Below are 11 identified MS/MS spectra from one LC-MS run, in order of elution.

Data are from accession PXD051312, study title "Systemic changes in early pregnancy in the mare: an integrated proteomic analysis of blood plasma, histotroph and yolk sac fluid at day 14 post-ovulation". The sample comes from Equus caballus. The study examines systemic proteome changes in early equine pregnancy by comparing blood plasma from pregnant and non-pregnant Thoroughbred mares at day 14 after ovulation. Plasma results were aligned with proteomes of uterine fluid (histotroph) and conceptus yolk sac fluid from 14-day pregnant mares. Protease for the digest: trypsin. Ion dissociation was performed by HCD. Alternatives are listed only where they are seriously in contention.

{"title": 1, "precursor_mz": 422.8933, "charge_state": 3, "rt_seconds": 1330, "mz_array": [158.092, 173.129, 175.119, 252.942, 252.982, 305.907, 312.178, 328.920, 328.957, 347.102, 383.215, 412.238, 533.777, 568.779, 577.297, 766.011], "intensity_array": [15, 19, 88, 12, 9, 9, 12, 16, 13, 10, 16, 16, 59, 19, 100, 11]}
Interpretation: LSNENRGIAHR
Estimated probability: 99%
Matched intensity: 81%
Neutral mass: 1265.658 Da
Peak assignments: 158.092 is y1-NH3+, 173.129 is a2+, 175.119 is y1+, 312.178 is y2+, 383.215 is y3+, 412.238 is y7++, 533.777 is y9++, 568.779 is y10-NH3++, 577.297 is y10++

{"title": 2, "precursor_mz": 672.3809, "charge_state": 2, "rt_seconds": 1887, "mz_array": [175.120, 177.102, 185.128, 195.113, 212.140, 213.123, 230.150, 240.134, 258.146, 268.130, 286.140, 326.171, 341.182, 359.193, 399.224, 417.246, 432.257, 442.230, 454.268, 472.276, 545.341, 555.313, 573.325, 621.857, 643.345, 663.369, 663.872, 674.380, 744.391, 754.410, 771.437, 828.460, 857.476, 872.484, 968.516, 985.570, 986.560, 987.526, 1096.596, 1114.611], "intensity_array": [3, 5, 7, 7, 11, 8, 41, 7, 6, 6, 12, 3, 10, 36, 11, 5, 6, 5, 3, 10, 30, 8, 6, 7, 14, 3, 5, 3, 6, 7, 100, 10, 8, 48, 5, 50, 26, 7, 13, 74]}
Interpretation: TKELTPELREK
Estimated probability: 99%
Matched intensity: 77%
Neutral mass: 1342.747 Da
Peak assignments: 212.140 is b2-H2O+, 213.123 is b2-NH3+, 230.150 is b2+, 258.146 is y2-H2O+, 341.182 is b3-H2O+, 359.193 is b3+, 432.257 is y3+, 454.268 is b4-H2O+, 472.276 is b4+, 545.341 is y4+, 555.313 is b5-H2O+, 573.325 is b5+, 621.857 is y10++, 663.369 is prec-H2O++, 663.872 is prec-NH3++, 674.380 is y5+, 754.410 is y6-NH3+, 771.437 is y6+, 872.484 is y7+, 985.570 is y8+, 1096.596 is y9-H2O+, 1114.611 is y9+

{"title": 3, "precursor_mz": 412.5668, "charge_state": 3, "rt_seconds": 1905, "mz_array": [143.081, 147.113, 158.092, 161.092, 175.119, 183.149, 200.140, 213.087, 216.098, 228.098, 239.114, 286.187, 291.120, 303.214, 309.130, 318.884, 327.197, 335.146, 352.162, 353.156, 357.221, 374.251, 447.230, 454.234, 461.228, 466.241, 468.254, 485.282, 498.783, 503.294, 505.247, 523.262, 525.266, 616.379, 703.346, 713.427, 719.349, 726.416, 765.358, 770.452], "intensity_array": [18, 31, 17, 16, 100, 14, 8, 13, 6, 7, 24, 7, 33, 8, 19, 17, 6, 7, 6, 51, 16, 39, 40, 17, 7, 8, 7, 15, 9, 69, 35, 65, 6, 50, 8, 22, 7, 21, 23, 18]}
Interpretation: HTNLGPLEAKR
Estimated probability: 99%
Matched intensity: 63%
Neutral mass: 1234.679 Da
Peak assignments: 158.092 is y1-NH3+, 175.119 is y1+, 200.140 is int. AK, 216.098 is int. TN, 239.114 is b2+, 286.187 is y2-NH3+, 303.214 is y2+, 335.146 is b3-H2O+, 353.156 is b3+, 357.221 is y6++, 374.251 is y3+, 466.241 is b4+, 485.282 is y4-H2O+, 503.294 is y4+, 505.247 is b5-H2O+, 523.262 is b5+, 616.379 is y5+, 713.427 is y6+, 770.452 is y7+

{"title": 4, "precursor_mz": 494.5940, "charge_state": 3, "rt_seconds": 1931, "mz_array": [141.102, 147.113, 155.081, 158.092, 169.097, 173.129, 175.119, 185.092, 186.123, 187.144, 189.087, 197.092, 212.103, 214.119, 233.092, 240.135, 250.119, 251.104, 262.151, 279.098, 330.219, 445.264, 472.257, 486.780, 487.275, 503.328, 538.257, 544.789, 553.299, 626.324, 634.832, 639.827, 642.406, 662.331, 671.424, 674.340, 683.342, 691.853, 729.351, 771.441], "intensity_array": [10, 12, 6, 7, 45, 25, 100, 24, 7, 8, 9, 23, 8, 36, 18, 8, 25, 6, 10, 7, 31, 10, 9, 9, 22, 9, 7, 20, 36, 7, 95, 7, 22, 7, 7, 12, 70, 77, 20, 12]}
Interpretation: VNYDTTESKLRR
Estimated probability: 99%
Matched intensity: 68%
Neutral mass: 1480.760 Da
Peak assignments: 158.092 is y1-NH3+, 175.119 is y1+, 186.123 is a2+, 197.092 is b2-NH3+, 214.119 is b2+, 251.104 is int. YD-CO, 279.098 is int. YD, 330.219 is y5++, 445.264 is y7++, 486.780 is y8-H2O++, 487.275 is y8-NH3++, 544.789 is y9-NH3++, 553.299 is y9++, 626.324 is y10-NH3++, 634.832 is y10++, 642.406 is y5-NH3+, 683.342 is y11-NH3++, 691.853 is y11++, 771.441 is y6-NH3+

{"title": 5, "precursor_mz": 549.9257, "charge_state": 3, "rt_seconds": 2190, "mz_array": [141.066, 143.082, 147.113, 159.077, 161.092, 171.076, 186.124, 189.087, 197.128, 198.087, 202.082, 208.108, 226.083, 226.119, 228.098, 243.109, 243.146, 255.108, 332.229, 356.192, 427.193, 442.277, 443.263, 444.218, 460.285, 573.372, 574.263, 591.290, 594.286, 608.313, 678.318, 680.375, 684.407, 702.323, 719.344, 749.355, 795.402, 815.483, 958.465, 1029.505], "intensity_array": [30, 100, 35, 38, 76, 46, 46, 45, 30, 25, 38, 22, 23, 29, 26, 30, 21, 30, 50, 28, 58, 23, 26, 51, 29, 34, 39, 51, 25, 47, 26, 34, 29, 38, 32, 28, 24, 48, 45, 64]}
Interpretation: STGGGTGTAYDRKDYV
Estimated probability: 90%
Matched intensity: 25%
Neutral mass: 1646.755 Da
Peak assignments: 161.092 is a2+, 171.076 is b2-H2O+, 189.087 is b2+, 228.098 is b3-H2O+, 594.286 is y10++, 680.375 is y5+, 795.402 is y6+, 958.465 is y7+, 1029.505 is y8+
Likely interfering peptide: KNSNFQLNQLQGKK/3 at m/z 549.64, with 147.113 is y1+, 243.146 is b2+, 332.229 is y3+, 444.218 is b4+, 573.372 is y5+, 591.290 is b5+

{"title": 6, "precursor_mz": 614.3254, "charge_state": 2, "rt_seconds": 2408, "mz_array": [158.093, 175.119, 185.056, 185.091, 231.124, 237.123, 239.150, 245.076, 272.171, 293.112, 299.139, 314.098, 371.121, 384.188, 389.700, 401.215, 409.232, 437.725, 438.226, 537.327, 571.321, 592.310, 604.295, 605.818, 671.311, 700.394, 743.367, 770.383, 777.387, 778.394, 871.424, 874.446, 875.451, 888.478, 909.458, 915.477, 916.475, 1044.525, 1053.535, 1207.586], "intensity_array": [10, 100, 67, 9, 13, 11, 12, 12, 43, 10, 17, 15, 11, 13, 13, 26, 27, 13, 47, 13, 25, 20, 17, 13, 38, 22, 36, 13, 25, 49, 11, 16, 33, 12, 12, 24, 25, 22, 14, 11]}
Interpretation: TTVRVPMMHR
Estimated probability: 90%
Matched intensity: 27%
Neutral mass: 1226.636 Da
Peak assignments: 158.093 is y1-NH3+, 175.119 is y1+, 185.091 is b2-H2O+, 605.818 is prec-NH3++, 671.311 is y5+, 770.383 is y6+, 888.478 is a8+, 909.458 is y7-NH3+, 916.475 is b8+, 1053.535 is b9+
Likely interfering peptide: EDLQGDAVPER/2 at m/z 614.79, with 245.076 is b2+, 401.215 is y3+, 571.321 is y5+, 743.367 is y7+, 871.424 is y8+

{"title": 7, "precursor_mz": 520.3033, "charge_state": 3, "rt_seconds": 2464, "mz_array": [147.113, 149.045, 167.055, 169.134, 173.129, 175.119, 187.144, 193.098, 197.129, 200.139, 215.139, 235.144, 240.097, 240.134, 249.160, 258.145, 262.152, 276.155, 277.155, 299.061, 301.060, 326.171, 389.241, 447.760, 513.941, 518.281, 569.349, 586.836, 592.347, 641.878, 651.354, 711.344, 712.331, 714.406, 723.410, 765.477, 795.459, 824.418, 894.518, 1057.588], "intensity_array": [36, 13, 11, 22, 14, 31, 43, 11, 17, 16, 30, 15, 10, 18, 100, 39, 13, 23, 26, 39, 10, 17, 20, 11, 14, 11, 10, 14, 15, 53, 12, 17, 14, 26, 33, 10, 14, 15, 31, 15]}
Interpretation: LYVGRKQPVEIEK
Estimated probability: 99%
Matched intensity: 49%
Neutral mass: 1557.888 Da
Peak assignments: 147.113 is y1+, 169.134 is int. PV-CO, 197.129 is int. PV, 249.160 is a2+, 258.145 is y2-H2O+, 276.155 is y2+, 277.155 is b2+, 326.171 is int. PVE, 389.241 is y3+, 518.281 is y4+, 592.347 is y10++, 641.878 is y11++, 714.406 is y6+, 723.410 is y12++

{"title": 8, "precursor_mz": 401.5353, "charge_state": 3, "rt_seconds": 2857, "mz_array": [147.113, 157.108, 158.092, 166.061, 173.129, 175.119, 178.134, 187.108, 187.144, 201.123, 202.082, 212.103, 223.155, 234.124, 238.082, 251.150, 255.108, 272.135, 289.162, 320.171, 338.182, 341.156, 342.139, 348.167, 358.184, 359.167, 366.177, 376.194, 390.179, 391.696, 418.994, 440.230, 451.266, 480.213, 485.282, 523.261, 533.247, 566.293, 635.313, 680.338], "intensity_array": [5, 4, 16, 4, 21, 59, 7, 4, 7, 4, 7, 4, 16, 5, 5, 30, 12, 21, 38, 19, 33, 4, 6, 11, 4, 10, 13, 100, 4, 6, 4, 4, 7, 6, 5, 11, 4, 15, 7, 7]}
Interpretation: SLHLDNFSNR
Estimated probability: 99%
Matched intensity: 80%
Neutral mass: 1201.584 Da
Peak assignments: 157.108 is y1-H2O+, 158.092 is y1-NH3+, 173.129 is a2+, 175.119 is y1+, 201.123 is b2+, 202.082 is int. SN, 223.155 is int. LH-CO, 251.150 is int. LH, 272.135 is y2-NH3+, 289.162 is y2+, 320.171 is b3-H2O+, 338.182 is b3+, 358.184 is y3-H2O+, 359.167 is y3-NH3+, 366.177 is int. HLD, 376.194 is y3+, 451.266 is b4+, 523.261 is y4+, 566.293 is b5+, 680.338 is b6+

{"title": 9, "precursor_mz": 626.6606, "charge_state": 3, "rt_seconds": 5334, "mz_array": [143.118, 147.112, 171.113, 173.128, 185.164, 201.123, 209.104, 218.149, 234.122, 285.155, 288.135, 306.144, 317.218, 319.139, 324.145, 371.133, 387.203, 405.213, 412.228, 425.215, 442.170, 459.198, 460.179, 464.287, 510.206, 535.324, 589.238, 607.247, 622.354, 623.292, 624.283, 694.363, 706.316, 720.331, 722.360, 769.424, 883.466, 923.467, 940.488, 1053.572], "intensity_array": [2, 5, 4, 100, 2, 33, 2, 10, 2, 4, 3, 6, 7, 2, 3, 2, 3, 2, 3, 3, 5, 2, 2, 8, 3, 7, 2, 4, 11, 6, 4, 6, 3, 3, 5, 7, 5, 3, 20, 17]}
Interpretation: HWADLVLSYVGPQHAGK
Estimated probability: 90%
Matched intensity: 9%
Neutral mass: 1876.960 Da
Peak assignments: 147.112 is y1+, 324.145 is b2+, 412.228 is y4+, 510.206 is b4+, 623.292 is b5+, 694.363 is y7+, 722.360 is b6+
Likely interfering peptide: TVLGNFSAFVAK/2 at m/z 627.35, with 201.123 is b2+, 218.149 is y2+, 317.218 is y3+, 464.287 is y4+, 535.324 is y5+, 622.354 is y6+, 769.424 is y7+, 883.466 is y8+, 940.488 is y9+, 1053.572 is y10+

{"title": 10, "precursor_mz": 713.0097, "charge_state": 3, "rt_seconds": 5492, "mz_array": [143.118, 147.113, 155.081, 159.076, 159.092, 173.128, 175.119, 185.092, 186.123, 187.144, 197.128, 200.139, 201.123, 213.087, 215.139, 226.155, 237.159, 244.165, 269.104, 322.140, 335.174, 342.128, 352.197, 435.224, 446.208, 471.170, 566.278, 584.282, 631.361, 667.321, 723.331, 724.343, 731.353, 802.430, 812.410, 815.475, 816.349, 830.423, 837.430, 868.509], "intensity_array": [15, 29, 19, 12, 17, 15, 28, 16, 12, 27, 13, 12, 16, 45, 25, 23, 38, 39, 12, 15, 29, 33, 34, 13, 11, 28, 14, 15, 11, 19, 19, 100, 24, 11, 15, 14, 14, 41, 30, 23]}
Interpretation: TIHMTFVPDEEIGGFQGMK
Estimated probability: 99%
Matched intensity: 62%
Neutral mass: 2136.007 Da
Peak assignments: 147.113 is y1+, 185.092 is int. PD-CO, 187.144 is a2+, 197.128 is b2-H2O+, 213.087 is int. PD, 215.139 is b2+, 269.104 is int. HM, 335.174 is y3+, 342.128 is int. PDE, 352.197 is b3+, 446.208 is y4-NH3+, 471.170 is int. PDEE, 566.278 is b5-H2O+, 584.282 is b5+, 667.321 is y6+, 724.343 is y7+, 731.353 is b6+, 802.430 is a7+, 812.410 is b7-H2O+, 830.423 is b7+, 837.430 is y8+

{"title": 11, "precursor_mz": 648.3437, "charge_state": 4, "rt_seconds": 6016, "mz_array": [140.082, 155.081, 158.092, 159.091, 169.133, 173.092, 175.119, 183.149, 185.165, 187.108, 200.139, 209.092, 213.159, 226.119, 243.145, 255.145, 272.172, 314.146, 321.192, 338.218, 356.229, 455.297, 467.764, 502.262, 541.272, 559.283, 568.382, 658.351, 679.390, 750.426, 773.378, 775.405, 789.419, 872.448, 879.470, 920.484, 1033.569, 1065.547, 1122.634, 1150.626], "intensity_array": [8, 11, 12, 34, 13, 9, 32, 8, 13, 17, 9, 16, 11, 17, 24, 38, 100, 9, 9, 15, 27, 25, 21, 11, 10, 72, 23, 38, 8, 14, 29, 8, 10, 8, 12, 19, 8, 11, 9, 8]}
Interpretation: AKQIVWNGPVGVFEWEAFARGTK
Estimated probability: 90%
Matched intensity: 12%
Neutral mass: 2589.346 Da
Peak assignments: 159.091 is imm. W, 200.139 is b2+, 679.390 is y6+, 750.426 is y7+, 879.470 is y8+, 1065.547 is y9+, 1150.626 is b11+
Likely interfering peptide: NKLVLPSFISSRIYVVDVGTEPR/4 at m/z 648.11, with 175.119 is y1+, 243.145 is b2+, 272.172 is y2+, 356.229 is b3+, 455.297 is b4+, 502.262 is y4+, 559.283 is y5+, 568.382 is b5+, 658.351 is y6+, 773.378 is y7+, 872.448 is y8+